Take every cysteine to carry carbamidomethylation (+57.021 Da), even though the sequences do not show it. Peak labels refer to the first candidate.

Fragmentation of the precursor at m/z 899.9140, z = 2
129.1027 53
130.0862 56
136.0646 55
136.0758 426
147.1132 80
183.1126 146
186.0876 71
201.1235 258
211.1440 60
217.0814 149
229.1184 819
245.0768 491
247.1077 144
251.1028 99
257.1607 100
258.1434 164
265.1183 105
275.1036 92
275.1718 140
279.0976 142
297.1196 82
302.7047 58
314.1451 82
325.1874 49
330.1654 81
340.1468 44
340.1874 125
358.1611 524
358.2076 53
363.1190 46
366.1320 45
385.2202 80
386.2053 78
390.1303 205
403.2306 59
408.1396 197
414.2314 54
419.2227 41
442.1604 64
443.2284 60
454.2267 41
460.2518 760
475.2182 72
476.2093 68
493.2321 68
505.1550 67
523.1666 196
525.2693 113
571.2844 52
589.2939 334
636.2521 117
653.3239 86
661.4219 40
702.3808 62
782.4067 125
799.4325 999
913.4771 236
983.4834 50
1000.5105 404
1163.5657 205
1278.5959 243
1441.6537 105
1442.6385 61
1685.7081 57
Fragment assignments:
y7 799.4325
b2 229.1184
y4 460.2518
b3 358.1611
internal DE 245.0768
immonium Y 136.0758
y9 1000.5105
y5 589.2939
a2 201.1235
y11 1278.5959
y8 913.4771
internal DEY-H2O 390.1303
y10 1163.5657
internal DEY 408.1396
internal DEYD 523.1666
y2-NH3 258.1434
internal DE-CO 217.0814
internal YD 279.0976
y2 275.1718
internal PLE 340.1874
y7-NH3 782.4067
b5 636.2521
internal PLEGQ 525.2693
y12 1441.6537
y2-H2O 257.1607
internal YS 251.1028
internal PLEGQQ 653.3239
internal GQQ 314.1451
a3 330.1654
y1 147.1132
y3-H2O 385.2202
y3-NH3 386.2053
internal GQ 186.0876
internal YDY 442.1604
y6 702.3808
internal PL 211.1440
y4-NH3 443.2284
y3 403.2306
y1-NH3 130.0862
y1-H2O 129.1027
y5-H2O 571.2844
y9-NH3 983.4834
internal NPL 325.1874
internal DYS 366.1320
b3-H2O 340.1468
internal NPLE 454.2267
Leading candidate: IDEYDYSNPLEGQQK
Confidence in the match: confident
PTMs: none
Formula: C78H115N19O30
Error: +4.3 ppm
Matched intensity: 87%
Bond coverage: 13 of 14
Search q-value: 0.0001
Organism: Caenorhabditis elegans
Measured neutral mass: 1797.813 Da

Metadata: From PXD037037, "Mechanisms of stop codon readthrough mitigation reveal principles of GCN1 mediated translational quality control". Species listed for the study: Caenorhabditis elegans and Homo sapiens. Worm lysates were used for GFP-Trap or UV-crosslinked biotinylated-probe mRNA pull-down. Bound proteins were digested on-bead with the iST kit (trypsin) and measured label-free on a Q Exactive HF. The digesting enzyme was trypsin. The mass spectrometer used was Q Exactive HF, with HCD as the fragmentation method.